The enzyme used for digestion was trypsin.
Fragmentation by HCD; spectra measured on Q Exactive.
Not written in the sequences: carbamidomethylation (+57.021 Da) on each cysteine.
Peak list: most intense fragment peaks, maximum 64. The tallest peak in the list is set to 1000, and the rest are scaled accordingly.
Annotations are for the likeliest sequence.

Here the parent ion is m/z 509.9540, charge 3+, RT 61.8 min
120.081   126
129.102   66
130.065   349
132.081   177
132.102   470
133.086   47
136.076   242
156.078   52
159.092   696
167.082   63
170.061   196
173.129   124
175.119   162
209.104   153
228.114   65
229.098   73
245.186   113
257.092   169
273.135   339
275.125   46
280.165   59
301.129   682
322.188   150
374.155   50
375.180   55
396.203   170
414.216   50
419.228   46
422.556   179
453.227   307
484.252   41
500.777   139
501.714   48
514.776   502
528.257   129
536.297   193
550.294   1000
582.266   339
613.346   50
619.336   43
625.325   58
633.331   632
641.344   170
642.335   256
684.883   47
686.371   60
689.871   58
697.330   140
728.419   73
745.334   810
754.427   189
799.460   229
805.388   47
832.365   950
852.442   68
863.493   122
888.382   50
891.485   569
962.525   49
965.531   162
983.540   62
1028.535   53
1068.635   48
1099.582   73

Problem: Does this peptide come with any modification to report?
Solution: Negative.

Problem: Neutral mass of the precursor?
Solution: 1526.840 Da, calculated as (m/z − 1.00728) × 3.

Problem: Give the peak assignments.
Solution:
- 132.10: y1
- 245.19: y2
- 301.13: b2
- 414.22: b3
- 528.26: b5
- 641.34: b6
- 754.43: b7
- 891.49: b8
- 1028.54: b9
- 514.78: b9^2
- 1099.58: b10
- 550.29: b10^2
- 642.34: b12^2
- 396.20: b3-H2O
- 453.23: b4-H2O
- 633.33: b12-H2O^2
- 689.87: b13-H2O^2
- 273.14: a2
- 613.35: a6
- 863.49: a8
- 209.10: int HA
- 275.13: int HH
- 136.08: immonium Y

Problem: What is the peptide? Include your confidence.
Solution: HYIGGILHHAPSLL
Confidence: 0.99